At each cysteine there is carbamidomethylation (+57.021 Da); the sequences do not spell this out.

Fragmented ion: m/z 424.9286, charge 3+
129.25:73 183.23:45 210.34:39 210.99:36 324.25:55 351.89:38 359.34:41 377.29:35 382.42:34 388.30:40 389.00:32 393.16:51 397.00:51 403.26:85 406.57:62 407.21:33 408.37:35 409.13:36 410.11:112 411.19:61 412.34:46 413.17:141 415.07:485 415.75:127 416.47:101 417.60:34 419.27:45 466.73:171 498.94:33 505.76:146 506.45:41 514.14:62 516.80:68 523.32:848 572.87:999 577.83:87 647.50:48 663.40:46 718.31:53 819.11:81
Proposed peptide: KVLITAGGTKER (prob. 99%)
Modifications: none
Calculated monoisotopic mass: 1271.7561 Da
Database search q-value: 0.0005
From protein: Coenzyme A biosynthesis bifunctional protein CoaBC (coaBC, A0A2T5IL40)
Observed mass: 1271.764 Da
Labelled peaks:
mz,ion
410.11,y8++
415.07,y3-NH3
466.73,y9++
523.32,y10++
572.87,y11++
718.31,y7
819.11,y8

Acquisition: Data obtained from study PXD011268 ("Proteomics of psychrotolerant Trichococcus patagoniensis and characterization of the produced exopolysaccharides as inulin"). The material is from Trichococcus patagoniensis. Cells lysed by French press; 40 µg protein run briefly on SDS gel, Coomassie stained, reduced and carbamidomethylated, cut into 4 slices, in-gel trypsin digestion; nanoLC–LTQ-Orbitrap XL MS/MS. Sample details: strain: DSM 18806T; material: cells; treatment: growth at 0 °C; extract: French press lysate, in-gel tryptic digest; fraction: gel slice c. Peptides were generated by digestion with trypsin. Fragmentation by CID. Fragment masses are of low resolution, good to about 0.5 m/z.